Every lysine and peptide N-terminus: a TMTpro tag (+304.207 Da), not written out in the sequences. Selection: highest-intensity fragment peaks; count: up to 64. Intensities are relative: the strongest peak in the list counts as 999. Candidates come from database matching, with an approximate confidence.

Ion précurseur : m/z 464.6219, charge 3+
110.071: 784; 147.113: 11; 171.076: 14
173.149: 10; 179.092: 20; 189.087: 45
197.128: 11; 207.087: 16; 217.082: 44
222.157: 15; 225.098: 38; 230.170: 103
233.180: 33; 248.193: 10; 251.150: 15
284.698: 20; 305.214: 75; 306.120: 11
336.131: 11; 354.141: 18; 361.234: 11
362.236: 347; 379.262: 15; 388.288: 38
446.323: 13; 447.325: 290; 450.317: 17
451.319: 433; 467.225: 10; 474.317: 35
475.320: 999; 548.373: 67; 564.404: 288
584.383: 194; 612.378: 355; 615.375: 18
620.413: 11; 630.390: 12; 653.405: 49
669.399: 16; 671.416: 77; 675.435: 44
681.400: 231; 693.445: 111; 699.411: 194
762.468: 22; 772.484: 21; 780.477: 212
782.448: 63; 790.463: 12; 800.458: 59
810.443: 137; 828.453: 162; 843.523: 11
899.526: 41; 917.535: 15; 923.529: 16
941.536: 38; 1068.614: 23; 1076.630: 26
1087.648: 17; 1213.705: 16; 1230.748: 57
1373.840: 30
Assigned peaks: y1 +K at 451.319, y2 +L at 564.404, y3 +E at 693.445, y4 +S at 780.477, y5 +H at 917.535, b1 +G at 362.236, b2 +L at 475.320, b3 +H at 612.378, b4 +S at 699.411, b5 +E at 828.453, b6 +L at 941.536, y3-H2O at 675.435, y4-H2O at 762.468, y5-H2O at 899.526, b4-H2O at 681.400, b5-H2O at 810.443, b6-H2O at 923.529, a2 at 447.325, a3 at 584.383, a4 at 671.416, a5 at 800.458, int SE-CO at 189.087, int HS-H2O at 207.087, int SE at 217.082, int HS at 225.098, int LH at 251.150, int HSE-H2O at 336.131, int HSE at 354.141, int LHSE at 467.225, immonium H at 110.071, cleaved tag at 305.214
Proposed peptide: GLHSELK
Confidence: 99%
Calculated mass: 1390.8429 Da
Explained intensity: 86%
Bond coverage: 6 of 6
Source protein: Serine hydrolase-like protein (Serhl, Q9EPB5)
Location: 2-8
Species: Mus musculus
Precursor neutral mass: 1390.844 Da

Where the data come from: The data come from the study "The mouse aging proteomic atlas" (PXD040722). This one is from Mus musculus. Conditions of this sample: strain: C57BL/6J; genotype: wild type; mixed in run: ages 6, 15, 24 and 30 months. Digestion of the proteins employed trypsin. Instrument for these spectra: Orbitrap Fusion Lumos.